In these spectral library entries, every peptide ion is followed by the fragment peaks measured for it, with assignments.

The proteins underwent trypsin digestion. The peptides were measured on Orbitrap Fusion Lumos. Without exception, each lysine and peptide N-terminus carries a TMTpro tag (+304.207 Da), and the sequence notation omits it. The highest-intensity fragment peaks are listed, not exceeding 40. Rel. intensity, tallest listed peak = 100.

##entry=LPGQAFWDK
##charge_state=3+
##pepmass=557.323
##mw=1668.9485
- x=120.081 y=33 immonium F
- x=159.091 y=30 immonium W
- x=172.108 y=8
- x=175.086 y=5
- x=226.822 y=34
- x=230.170 y=4
- x=258.178 y=4
- x=283.140 y=15 internal PGQ
- x=286.691 y=5
- x=295.203 y=17
- x=305.214 y=11 intact tag
- x=306.160 y=5 internal FW-CO
- x=334.155 y=4 internal FW
- x=350.719 y=13
- x=354.176 y=3 internal PGQA
- x=368.203 y=16 y3-NH3²⁺
- x=386.236 y=7
- x=387.245 y=3
- x=388.288 y=4
- x=390.303 y=11 a1
- x=417.295 y=6
- x=418.298 y=100 b1
- x=444.191 y=3
- x=451.319 y=45 y1
- x=552.812 y=4
- x=565.345 y=5
- x=566.346 y=66 y2
- x=572.372 y=25 b3
- x=589.399 y=5
- x=603.376 y=3
- x=672.436 y=5 a4
- x=700.430 y=32 b4
- x=743.474 y=4 a5
- x=752.425 y=36 y3
- x=771.468 y=36 b5
- x=830.507 y=5
- x=845.501 y=3
- x=890.542 y=5 a6
- x=899.494 y=6 y4
- x=918.531 y=9 b6
END
Certainty: 99%

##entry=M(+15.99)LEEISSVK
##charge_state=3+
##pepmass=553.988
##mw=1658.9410
- x=159.113 y=4
- x=183.112 y=3
- x=197.129 y=4
- x=215.140 y=3 internal LE-CO
- x=226.629 y=5
- x=226.819 y=19
- x=230.170 y=5
- x=241.081 y=7 internal EE-H2O
- x=243.134 y=4 internal LE
- x=259.092 y=6 internal EE
- x=283.172 y=3
- x=305.215 y=5 intact tag
- x=315.693 y=5
- x=347.693 y=13
- x=354.166 y=3
- x=357.067 y=5
- x=380.215 y=3
- x=388.253 y=6
- x=388.289 y=3
- x=412.214 y=5
- x=450.320 y=3
- x=451.321 y=100 y1
- x=452.251 y=51 b1
- x=501.336 y=6 b2-CH4SO
- x=537.340 y=8 a2
- x=550.389 y=32 y2
- x=565.335 y=43 b2
- x=630.379 y=15 b3-CH4SO
- x=637.421 y=26 y3
- x=688.434 y=7
- x=694.377 y=31 b3
- x=706.443 y=4 y4-H2O
- x=724.454 y=35 y4
- x=731.428 y=6
- x=759.421 y=24 b4-CH4SO
- x=795.424 y=7 a4
- x=823.420 y=74 b4
- x=872.509 y=3 b5-CH4SO
- x=936.508 y=3 b5
- x=1092.560 y=4 b7-H2O
END
Certainty: 99%

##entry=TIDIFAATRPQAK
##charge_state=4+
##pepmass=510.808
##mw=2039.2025
- x=120.081 y=37 immonium F
- x=200.478 y=4
- x=226.816 y=65
- x=226.832 y=24
- x=232.907 y=4
- x=258.154 y=4 internal TR
- x=281.495 y=4
- x=305.215 y=8 intact tag
- x=388.286 y=5
- x=406.262 y=15 b1
- x=442.713 y=4
- x=451.319 y=11 y1
- x=477.170 y=6
- x=491.352 y=4 a2
- x=502.813 y=13 y6²⁺
- x=538.331 y=55 y7²⁺
- x=548.373 y=6
- x=573.848 y=62 y8²⁺
- x=634.372 y=100 b3
- x=647.383 y=43 b9²⁺
- x=685.351 y=8
- x=687.354 y=15
- x=701.851 y=6
- x=719.463 y=6 a4
- x=744.863 y=5
- x=745.534 y=7
- x=747.458 y=44 b4
- x=866.531 y=6
- x=918.529 y=6
- x=984.710 y=4
- x=989.566 y=10
- x=991.575 y=9
- x=1136.628 y=6
- x=1137.648 y=5 b8
- x=1139.633 y=7
- x=1155.673 y=5
- x=1216.589 y=10
- x=1218.578 y=5
- x=1220.587 y=7
END
Certainty: 99%